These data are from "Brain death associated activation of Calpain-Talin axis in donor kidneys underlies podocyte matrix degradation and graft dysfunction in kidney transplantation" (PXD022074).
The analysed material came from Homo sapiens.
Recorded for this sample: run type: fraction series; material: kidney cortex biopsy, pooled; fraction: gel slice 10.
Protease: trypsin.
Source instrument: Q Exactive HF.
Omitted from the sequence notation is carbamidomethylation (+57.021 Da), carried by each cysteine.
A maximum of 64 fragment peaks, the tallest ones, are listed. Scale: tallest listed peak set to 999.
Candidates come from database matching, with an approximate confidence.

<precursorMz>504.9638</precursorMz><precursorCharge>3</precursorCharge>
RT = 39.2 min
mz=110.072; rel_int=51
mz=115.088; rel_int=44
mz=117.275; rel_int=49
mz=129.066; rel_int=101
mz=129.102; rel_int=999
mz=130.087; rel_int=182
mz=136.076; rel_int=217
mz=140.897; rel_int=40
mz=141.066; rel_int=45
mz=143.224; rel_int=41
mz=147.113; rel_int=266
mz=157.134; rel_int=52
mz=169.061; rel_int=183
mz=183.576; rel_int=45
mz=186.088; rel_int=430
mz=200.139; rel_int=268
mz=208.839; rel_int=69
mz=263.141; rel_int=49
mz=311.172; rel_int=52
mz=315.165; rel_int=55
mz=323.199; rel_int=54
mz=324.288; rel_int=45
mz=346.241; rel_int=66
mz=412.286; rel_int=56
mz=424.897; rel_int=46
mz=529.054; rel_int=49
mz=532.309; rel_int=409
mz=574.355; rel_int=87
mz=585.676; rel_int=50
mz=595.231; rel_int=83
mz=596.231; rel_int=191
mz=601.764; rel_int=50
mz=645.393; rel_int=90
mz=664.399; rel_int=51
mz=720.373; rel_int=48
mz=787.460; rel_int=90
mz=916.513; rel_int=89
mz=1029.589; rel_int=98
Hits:
1) GQVAKLEAALGEAKK [99%]
Precursor mass error: +1.6 ppm
Matched intensity: 67%
Backbone bonds with an ion: 8 of 14
From protein: Prelamin-A/C (LMNA, P02545)
Residues: 167-181
Protein's organism: Homo sapiens
Neutral mass: 1511.870 Da
Fragment ions:
147.113,y_1
346.241,y_3
532.309,y_5
645.393,y_6
323.199,y_6++
787.460,y_8
916.513,y_9
1029.589,y_10
664.399,y_13++
186.088,b_2
129.102,y_1-H2O
130.087,y_1-NH3
169.061,b_2-NH3
200.139,internal AK